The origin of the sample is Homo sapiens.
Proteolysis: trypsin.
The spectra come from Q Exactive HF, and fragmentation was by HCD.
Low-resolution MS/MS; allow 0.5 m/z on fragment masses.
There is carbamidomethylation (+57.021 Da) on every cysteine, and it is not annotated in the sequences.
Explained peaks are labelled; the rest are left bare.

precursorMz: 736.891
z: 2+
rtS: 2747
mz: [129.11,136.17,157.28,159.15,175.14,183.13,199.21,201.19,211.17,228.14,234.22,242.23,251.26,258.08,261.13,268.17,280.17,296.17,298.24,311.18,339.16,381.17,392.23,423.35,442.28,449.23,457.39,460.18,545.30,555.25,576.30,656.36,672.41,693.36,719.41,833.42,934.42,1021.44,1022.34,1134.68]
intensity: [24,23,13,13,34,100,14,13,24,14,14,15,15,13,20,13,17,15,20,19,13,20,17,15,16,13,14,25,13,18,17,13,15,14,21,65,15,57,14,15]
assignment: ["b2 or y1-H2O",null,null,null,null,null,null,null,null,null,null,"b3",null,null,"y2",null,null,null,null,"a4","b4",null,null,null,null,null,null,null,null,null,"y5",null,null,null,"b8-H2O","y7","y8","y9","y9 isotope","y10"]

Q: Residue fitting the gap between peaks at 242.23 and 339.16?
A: For a gap of 96.93, the match is proline (P), with residue mass 97.05.

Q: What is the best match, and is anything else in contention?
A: AGLPISTPCTTINK, probability 99%